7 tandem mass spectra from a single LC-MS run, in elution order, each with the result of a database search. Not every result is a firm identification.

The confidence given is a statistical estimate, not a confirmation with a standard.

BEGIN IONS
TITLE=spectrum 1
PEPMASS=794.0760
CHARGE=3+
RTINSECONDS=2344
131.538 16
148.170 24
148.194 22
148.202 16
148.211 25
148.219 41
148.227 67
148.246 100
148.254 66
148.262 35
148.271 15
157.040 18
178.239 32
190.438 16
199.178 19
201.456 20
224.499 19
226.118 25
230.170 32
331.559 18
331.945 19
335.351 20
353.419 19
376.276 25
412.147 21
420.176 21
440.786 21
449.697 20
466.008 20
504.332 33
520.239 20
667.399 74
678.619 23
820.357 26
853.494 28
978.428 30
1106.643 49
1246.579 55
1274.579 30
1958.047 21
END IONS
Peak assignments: 376.276 is y1 +K[+229.1629], 504.332 is y2 +Q, 667.399 is y3 +Y, 853.494 is y5 +SV, 1106.643 is y8 +PVG, 820.357 is b7, 978.428 is b9 +TG, 1274.579 is b12 +PQA, 1246.579 is a12, 230.170 is cleaved tag
Putative peptide: ESGRFQDTGPQAPVGSVYQK[+229.1629] (fairly high)
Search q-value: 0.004
Measured neutral mass: 2379.206 Da
Order not fixed by the main ion series: E1-D7, T8-G9, P10-A12, P13-G15, S16-V17

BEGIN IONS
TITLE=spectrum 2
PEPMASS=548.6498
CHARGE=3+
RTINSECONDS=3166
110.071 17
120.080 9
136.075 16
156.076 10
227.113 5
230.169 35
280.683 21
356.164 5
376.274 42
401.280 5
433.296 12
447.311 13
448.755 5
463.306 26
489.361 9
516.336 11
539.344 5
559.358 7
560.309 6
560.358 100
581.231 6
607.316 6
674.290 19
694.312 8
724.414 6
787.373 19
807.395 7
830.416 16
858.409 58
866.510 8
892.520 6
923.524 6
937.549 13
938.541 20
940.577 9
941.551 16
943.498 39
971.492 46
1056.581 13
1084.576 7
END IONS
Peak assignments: 376.274 is y1 +K[+229.1629], 463.306 is y2 +S, 560.358 is y3 +P, 280.683 is y3^2, 674.290 is b5, 787.373 is b6 +I, 858.409 is b7 +A, 971.492 is b8 +I, 1084.576 is b9 +I, 120.080 is b2-17^2, 830.416 is a7, 943.498 is a8, 1056.581 is a9, 230.169 is cleaved tag
Putative peptide: RVC[+57.0215]EEIAIIPSK[+229.1629] (high)
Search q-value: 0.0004
Organism: Felis catus
Measured neutral mass: 1642.928 Da
Order not fixed by the main ion series: R1-E5

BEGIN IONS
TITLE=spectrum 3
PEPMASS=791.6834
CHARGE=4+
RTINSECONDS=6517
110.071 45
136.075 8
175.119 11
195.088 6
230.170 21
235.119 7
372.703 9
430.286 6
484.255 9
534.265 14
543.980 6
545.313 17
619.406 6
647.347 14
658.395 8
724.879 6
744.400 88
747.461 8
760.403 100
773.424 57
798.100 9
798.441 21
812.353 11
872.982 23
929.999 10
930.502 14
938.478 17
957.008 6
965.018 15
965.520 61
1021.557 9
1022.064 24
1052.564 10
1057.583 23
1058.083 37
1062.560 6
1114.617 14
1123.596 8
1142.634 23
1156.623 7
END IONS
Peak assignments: 175.119 is y1 +R, 534.265 is y6, 647.347 is y7 +L, 744.400 is y8 +P, 372.703 is y8^2, 938.478 is y10 +GH, 430.286 is b2 +[+229.1629]-SL, 545.313 is b3 +D, 658.395 is b4 +L, 773.424 is b5 +D, 965.018 is b15^2, 1021.557 is b16^2 +I, 110.071 is H immonium, 230.170 is cleaved tag
Putative peptide: [+229.1629]-SLDLDPSK[+229.1629]TNVN[+0.9840]GGAIALGHPLGGSGTR (medium) / [+229.1629]-SLDLDPSK[+229.1629]TN[+0.9840]VNGGAIALGHPLGGSGTR (very low)
Organism: Felis catus
Measured neutral mass: 3162.704 Da

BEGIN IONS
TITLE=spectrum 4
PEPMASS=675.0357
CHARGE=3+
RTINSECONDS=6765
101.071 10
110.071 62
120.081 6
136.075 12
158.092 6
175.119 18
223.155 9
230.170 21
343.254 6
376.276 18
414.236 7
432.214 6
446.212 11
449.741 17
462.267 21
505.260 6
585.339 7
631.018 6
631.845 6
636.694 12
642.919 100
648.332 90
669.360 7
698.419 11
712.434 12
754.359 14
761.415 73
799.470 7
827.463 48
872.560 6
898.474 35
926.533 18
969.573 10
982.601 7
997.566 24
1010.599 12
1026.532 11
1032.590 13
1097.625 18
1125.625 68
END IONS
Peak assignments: 175.119 is y1 +R, 462.267 is y4 +STV, 648.332 is y6 +GE, 761.415 is y7 +L, 898.474 is y8 +H, 449.741 is y8^2, 1026.532 is y9 +Q, 636.694 is y17^3, 585.339 is b5, 698.419 is b6 +L, 827.463 is b7 +E, 414.236 is b7^2, 926.533 is b8 +V, 997.566 is b9 +A, 1125.625 is b10 +Q, 631.845 is b11^2 +H, 158.092 is y1-17, 505.260 is y9-17^2, 799.470 is a7, 969.573 is a9, 1097.625 is a10, 669.360 is p-17^3, 101.071 is Q immonium, 110.071 is H immonium
Putative peptide: DTRLVLEVAQHLGESTVR (high)
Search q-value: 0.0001
Measured neutral mass: 2022.085 Da
Order not fixed by the main ion series: T2-V5, G13-E14, S15-V17

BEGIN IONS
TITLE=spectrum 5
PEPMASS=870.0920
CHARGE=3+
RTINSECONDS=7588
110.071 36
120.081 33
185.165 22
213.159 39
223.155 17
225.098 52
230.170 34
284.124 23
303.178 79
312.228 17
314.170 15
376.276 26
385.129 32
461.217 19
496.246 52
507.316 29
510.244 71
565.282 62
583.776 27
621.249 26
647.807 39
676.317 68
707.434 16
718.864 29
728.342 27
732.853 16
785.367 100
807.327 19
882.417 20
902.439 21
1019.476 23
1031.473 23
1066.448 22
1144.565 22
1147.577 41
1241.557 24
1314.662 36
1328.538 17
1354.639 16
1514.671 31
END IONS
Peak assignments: 303.178 is y3 +AGR, 902.439 is y9, 1031.473 is y10 +E, 1144.565 is y11 +L, 1314.662 is y13 +GI, 565.282 is b3 +[+229.1629]-GYD, 728.342 is b4 +Y, 785.367 is b5 +G, 882.417 is b6 +P, 1019.476 is b7 +H, 510.244 is b7^2, 583.776 is b8^2 +F, 647.807 is b9^2 +Q, 676.317 is b10^2 +G, 732.853 is b11^2 +I, 314.170 is int. LEA, 110.071 is H immonium, 120.081 is F immonium, 230.170 is cleaved tag
Putative peptide: [+229.1629]-GYDYGPHFQGILEANLEGN[+0.9840]AGR (fairly high) / [+229.1629]-GYDYGPHFQGILEAN[+0.9840]LEGNAGR (very low)
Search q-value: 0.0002
Organism: Felis catus
Measured neutral mass: 2607.254 Da
Order not fixed by the main ion series: G1-D3, A14-N19, A20-R22

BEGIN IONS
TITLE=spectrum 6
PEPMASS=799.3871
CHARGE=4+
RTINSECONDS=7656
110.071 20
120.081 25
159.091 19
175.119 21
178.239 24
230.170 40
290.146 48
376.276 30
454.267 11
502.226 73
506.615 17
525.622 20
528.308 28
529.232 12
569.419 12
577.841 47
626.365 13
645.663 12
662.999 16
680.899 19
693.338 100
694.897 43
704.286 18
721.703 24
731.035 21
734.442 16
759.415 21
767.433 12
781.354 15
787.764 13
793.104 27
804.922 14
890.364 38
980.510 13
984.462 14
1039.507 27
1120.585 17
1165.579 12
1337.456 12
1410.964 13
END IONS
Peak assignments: 175.119 is y1 +R, 290.146 is y2 +D, 502.226 is y4 +PD, 704.286 is y6 +SD, 890.364 is y7 +W, 528.308 is b7^2, 577.841 is b8^2 +V, 626.365 is b9^2 +P, 694.897 is b10^2 +H, 759.415 is b11^2 +E, 506.615 is b11^3, 525.622 is b12^3 +G, 1039.507 is b16^2, 693.338 is b16^3, 731.035 is b17^3 +L, 110.071 is H immonium, 159.091 is W immonium, 230.170 is cleaved tag
Putative peptide: [+229.1629]-ALDRLQEVPHEGPMC[+57.0215]DLLWSDPDDR isolated at M+1 (high)
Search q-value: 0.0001
Measured neutral mass: 3193.519 Da (M+1 peak)
Order not fixed by the main ion series: A1-E7, P13-D16, S20-D21, P22-D23

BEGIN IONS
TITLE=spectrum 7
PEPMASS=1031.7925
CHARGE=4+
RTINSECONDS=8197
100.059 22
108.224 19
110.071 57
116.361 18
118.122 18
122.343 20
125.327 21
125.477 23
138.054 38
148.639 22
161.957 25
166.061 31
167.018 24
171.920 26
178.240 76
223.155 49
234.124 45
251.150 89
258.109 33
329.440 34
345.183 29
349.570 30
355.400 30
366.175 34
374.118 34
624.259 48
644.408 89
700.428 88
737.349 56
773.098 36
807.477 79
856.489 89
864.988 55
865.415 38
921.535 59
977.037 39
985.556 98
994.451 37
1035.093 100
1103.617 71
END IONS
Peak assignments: 644.408 is y6, 856.489 is y8 +PD, 700.428 is y11^2 +VSK[+229.1629], 807.477 is y13^2 +VD, 864.988 is y14^2 +D, 921.535 is y15^2 +I, 985.556 is y16^2 +Q, 1035.093 is y17^2 +V, 1103.617 is y18^2 +H, 251.150 is b2 +LH, 366.175 is b3 +D, 624.259 is b5 +EE, 737.349 is b6 +I, 865.415 is b7 +Q, 994.451 is b8 +E, 977.037 is y16-17^2, 223.155 is a2, 258.109 is int. QE, 374.118 is int. DEE, 110.071 is H immonium
Putative peptide: LHDEEIQELQAQIQDQHVQIDVDVSK[+229.1629]PDLTAALR (fairly high)
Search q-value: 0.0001
Organism: Felis catus
Measured neutral mass: 4123.141 Da
Order not fixed by the main ion series: L1-H2, L9-Q16, V22-D23, V24-K26, P27-D28, L29-R34

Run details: The sample derives from Felis catus. Recorded for this sample: material: kidney medulla. The digestion used trypsin. What were the spectra measured on? Orbitrap Fusion Lumos.